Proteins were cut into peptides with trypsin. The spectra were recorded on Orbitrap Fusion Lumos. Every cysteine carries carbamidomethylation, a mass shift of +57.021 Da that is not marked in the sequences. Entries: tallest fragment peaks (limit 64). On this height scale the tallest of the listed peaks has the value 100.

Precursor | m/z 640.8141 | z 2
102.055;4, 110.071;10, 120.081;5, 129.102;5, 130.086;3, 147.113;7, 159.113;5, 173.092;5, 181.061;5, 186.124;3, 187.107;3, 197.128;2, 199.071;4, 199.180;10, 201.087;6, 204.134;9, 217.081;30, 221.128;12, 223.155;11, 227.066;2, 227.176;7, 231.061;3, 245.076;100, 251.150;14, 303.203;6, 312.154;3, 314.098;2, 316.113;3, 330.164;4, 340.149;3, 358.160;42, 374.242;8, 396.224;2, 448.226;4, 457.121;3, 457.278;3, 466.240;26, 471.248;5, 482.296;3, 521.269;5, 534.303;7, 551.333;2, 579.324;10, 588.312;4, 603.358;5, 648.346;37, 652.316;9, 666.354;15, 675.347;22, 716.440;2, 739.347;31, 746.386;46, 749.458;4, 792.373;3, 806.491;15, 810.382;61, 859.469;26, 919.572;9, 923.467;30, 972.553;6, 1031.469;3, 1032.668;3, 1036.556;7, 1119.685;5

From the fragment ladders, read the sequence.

Precursor: m/z 640.8141; charge: 2+; neutral mass: 1279.614 Da.

Stepping through the y ions from the C-terminus, beginning from water plus a proton (19.018):
y1 147.113: +128.095 = K
y 303.203: +156.090 = maybe R, or G + V; order not shown
y 374.242: +71.039 = A
y 521.269: +147.027 = M(+15.99)
y 652.316: +131.047 = M
y 739.347: +87.031 = S
y 810.382: +71.035 = A
y 923.467: +113.085 = L/I
y 1036.556: +113.089 = L/I
Last y ion to whole peptide (MH+): 244.06 = maybe D + E; order not shown

Take a proton (1.007) as the start and read the b series from the N-terminus:
b2 245.076: +244.069 = maybe D + E, or M(+15.99) + P; order not shown
b3 358.160: +113.084 = L/I
b4 471.248: +113.088 = L/I

Putting the steps together: [244.069]LLASMM[Oxidation]A[156.090]K. This is not a full sequence. Mass does not tell L from I, so L stands for either.

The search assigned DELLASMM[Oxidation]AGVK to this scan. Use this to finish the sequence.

DE weighs 244.070, for the gap of 244.069.
GV weighs 156.090, for the gap of 156.090.
Total: 1279.615 Da calculated, 1279.614 Da from the precursor.

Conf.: 0.90
Close rivals: DELLASM[Oxidation]MAGVK (prob. 0.05)
Assignments (best match): Imm-E 102.055 | y1-H2O 129.102 | y1-NH3 130.086 | y1 147.113 | LL-CO internal 199.180 | a2 217.081 | b2-H2O 227.066 | LL internal 227.176 | b2 245.076 | y3 303.203 | a3 330.164 | b3-H2O 340.149 | b3 358.160 | y4 374.242 | y5-CH4SO 457.278 | b4 471.248 | y5 521.269 | y6-CH4SO 588.312 | y6 652.316 | y7-CH4SO 675.347 | y7 739.347 | y8-CH4SO 746.386 | y8-H2O 792.373 | y8 810.382 | y9-CH4SO 859.469 | y9 923.467 | y10-CH4SO 972.553 | y10 1036.556